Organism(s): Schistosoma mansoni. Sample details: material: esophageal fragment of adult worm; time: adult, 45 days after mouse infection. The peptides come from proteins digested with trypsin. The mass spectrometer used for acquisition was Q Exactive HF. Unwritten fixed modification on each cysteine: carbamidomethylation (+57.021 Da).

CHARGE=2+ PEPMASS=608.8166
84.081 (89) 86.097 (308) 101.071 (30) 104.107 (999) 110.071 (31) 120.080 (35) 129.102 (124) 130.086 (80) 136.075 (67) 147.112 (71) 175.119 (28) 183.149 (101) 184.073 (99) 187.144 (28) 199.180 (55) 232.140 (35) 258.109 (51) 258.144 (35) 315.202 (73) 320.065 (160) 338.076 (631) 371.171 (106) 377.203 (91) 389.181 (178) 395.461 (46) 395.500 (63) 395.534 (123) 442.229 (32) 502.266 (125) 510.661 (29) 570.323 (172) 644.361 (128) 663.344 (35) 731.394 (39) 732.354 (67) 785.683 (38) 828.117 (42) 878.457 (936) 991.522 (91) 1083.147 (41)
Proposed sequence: GAPLSQYNAPAK - 90%
Monoisotopic mass: 1215.6248 Da; Error: -5.0 ppm; Matched intensity: 18%; Cleavages seen: 4 of 11; Source protein: Hemicentin-1 (A0A5K4FDL1); Position in protein: 2466-2477; Species: Schistosoma mansoni; Neutral mass: 1215.619 Da; Residues whose order the peaks leave open: G1-P3, L4-Q6, Y7-A9, P10-A11
Assignments:
  84.081 immonium K-17
  86.097 immonium L/I
  101.071 a2
  129.102 y1-18
  130.086 y1-17
  136.075 immonium Y
  147.112 y1
  315.202 y3
  663.344 y6
  991.522 y9